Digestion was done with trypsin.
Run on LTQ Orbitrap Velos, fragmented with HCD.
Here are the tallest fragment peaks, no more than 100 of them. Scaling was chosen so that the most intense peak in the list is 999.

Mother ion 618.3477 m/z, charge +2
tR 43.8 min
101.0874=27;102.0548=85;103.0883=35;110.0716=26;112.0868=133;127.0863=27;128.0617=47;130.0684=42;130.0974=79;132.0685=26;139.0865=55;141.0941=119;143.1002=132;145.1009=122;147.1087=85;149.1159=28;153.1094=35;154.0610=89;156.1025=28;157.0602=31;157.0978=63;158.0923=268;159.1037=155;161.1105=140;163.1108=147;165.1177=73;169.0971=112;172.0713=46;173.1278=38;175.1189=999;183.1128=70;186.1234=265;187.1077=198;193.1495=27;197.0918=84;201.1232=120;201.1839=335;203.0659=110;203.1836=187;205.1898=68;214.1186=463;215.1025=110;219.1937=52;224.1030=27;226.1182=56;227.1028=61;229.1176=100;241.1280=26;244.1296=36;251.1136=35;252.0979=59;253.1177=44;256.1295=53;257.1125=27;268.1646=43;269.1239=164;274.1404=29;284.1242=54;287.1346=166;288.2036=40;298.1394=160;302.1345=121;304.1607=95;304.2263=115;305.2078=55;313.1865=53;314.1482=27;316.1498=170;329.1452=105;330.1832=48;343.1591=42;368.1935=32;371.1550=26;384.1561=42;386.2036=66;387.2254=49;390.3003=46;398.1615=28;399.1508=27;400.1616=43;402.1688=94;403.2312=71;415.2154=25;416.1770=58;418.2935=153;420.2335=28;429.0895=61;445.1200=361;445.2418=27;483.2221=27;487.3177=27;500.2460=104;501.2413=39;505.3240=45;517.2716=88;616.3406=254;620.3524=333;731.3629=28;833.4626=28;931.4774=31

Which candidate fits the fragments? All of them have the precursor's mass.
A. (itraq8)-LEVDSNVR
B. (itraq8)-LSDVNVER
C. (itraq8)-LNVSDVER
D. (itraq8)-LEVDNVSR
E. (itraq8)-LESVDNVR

B ((itraq8)-LSDVNVER). Ion types: b and y; matched: 2 for A, 10 for B, 5 for C, 2 for D and 2 for E.

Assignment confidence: secure, 99%
Fragment assignments:
* 175.1189 = y1
* 304.1607 = y2
* 403.2312 = y3
* 517.2716 = y4
* 616.3406 = y5
* 731.3629 = y6
* 418.2935 = b1
* 505.3240 = b2
* 620.3524 = b3
* 833.4626 = b5
* 158.0923 = y1-NH3
* 287.1346 = y2-NH3
* 386.2036 = y3-NH3
* 500.2460 = y4-NH3
* 487.3177 = b2-H2O
* 390.3003 = a1
* 284.1242 = int SDV-H2O
* 302.1345 = int SDV
* 313.1865 = int VNV
* 329.1452 = int DVN
* 343.1591 = int NVE
* 416.1770 = int SDVN
* 102.0548 = immonium E
* 112.0868 = immonium R-NH3
* 305.2078 = whole tag
* 501.2413 = y4-NH3 13C